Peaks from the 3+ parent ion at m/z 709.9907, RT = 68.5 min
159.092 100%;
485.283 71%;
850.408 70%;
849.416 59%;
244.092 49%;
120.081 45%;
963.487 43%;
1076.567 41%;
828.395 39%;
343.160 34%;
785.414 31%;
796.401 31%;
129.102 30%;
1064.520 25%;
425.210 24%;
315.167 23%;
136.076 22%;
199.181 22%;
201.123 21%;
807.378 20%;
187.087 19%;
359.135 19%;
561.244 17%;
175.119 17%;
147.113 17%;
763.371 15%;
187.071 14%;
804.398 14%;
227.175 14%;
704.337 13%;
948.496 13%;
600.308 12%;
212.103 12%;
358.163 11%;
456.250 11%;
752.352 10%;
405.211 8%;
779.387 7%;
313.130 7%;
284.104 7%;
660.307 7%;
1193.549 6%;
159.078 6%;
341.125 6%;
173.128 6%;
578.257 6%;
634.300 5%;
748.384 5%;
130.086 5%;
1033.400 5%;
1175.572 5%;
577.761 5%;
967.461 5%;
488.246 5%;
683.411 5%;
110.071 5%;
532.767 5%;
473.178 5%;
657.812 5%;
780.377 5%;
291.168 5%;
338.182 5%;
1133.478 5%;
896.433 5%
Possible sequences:
* DGWNPPGHGDVFPSLM(+15.99)NSGK, 0.90
Elemental formula: C93H134N26O30S | Calculated mass: 2126.9480 Da | Error: +1.1 ppm | Intensity explained: 40% | Species: Solanum lycopersicum | Order not shown by the fragments: D1-W3, P5-H8, G9-D10, V11-F12, S14-M16, S18-G19
Fragment matches: {"110.07": "immonium H", "120.08": "immonium F", "129.10": "y1-H2O", "130.09": "y1-NH3", "147.11": "y1", "159.09": "immonium W", "291.17": "y3", "341.13": "b3-H2O", "359.14": "b3", "405.21": "y4", "425.21": "y8^2", "473.18": "b4", "488.25": "y5-CH4SO", "561.24": "internal PPGHGD", "634.30": "y12^2", "752.35": "y7", "785.41": "y8-CH4SO", "796.40": "y16-CH4SO^2", "828.40": "y16^2", "849.42": "y8", "1033.40": "b10", "1193.55": "y11-NH3"}
Probably mixed in: DAGVLLSYDPNVR/2 at m/z 709.87, with y1 175.12, b2 187.07, b3 244.09, b4 343.16, y4 485.28, y5 600.31, y6 763.37, y7 850.41, y8 963.49, y9 1076.57

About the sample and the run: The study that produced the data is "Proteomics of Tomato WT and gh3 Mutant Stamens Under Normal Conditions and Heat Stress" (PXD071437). The sample material stems from Solanum lycopersicum. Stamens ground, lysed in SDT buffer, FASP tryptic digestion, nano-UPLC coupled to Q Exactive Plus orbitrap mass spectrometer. The digestion used trypsin.